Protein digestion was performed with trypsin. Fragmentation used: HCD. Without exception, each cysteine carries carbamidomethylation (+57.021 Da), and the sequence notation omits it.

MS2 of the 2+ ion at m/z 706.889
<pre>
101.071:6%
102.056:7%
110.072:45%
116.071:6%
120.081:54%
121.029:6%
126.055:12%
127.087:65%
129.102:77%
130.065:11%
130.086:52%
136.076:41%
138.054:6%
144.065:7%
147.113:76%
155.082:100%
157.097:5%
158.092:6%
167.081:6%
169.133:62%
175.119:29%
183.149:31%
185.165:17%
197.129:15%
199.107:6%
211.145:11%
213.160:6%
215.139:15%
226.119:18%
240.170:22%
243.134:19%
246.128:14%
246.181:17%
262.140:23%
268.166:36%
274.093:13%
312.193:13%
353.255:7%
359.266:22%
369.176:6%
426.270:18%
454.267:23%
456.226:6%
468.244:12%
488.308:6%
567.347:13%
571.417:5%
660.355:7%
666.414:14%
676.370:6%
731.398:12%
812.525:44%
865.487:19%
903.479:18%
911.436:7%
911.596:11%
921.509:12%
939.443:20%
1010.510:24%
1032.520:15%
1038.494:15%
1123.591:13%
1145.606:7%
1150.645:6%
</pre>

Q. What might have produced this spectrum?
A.
1. GPILEATAGDELVK (confident, 99%)

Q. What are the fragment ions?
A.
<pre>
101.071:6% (unassigned)
102.056:7% (Imm-E)
110.072:45% (unassigned)
116.071:6% (unassigned)
120.081:54% (unassigned)
121.029:6% (unassigned)
126.055:12% (unassigned)
127.087:65% (a2)
129.102:77% (y1-H2O)
130.065:11% (unassigned)
130.086:52% (y1-NH3)
136.076:41% (unassigned)
138.054:6% (unassigned)
144.065:7% (unassigned)
147.113:76% (y1)
155.082:100% (b2)
157.097:5% (unassigned)
158.092:6% (unassigned)
167.081:6% (unassigned)
169.133:62% (unassigned)
175.119:29% (unassigned)
183.149:31% (unassigned)
185.165:17% (unassigned)
197.129:15% (unassigned)
199.107:6% (unassigned)
211.145:11% (unassigned)
213.160:6% (unassigned)
215.139:15% (unassigned)
226.119:18% (unassigned)
240.170:22% (a3)
243.134:19% (unassigned)
246.128:14% (unassigned)
246.181:17% (y2)
262.140:23% (unassigned)
268.166:36% (b3)
274.093:13% (unassigned)
312.193:13% (unassigned)
353.255:7% (unassigned)
359.266:22% (y3)
369.176:6% (unassigned)
426.270:18% (unassigned)
454.267:23% (unassigned)
456.226:6% (unassigned)
468.244:12% (unassigned)
488.308:6% (y4)
567.347:13% (unassigned)
571.417:5% (unassigned)
660.355:7% (y6)
666.414:14% (unassigned)
676.370:6% (unassigned)
731.398:12% (y7)
812.525:44% (unassigned)
865.487:19% (unassigned)
903.479:18% (y9)
911.436:7% (unassigned)
911.596:11% (unassigned)
921.509:12% (unassigned)
939.443:20% (unassigned)
1010.510:24% (unassigned)
1032.520:15% (y10)
1038.494:15% (unassigned)
1123.591:13% (unassigned)
1145.606:7% (y11)
1150.645:6% (unassigned)
</pre>

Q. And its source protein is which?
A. Vascular endothelial growth factor receptor 3 (FLT4, P35916), residues 340 to 353.

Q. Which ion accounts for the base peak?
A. The ion b2 gives the peak at m/z 155.082; it corresponds to the first 2 residues (GP), charge 1+.

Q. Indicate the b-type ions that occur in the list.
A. b2 and b3.

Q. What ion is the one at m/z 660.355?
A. m/z 660.355 is due to y6, that is, the last 6 residues (GDELVK), charge 1+.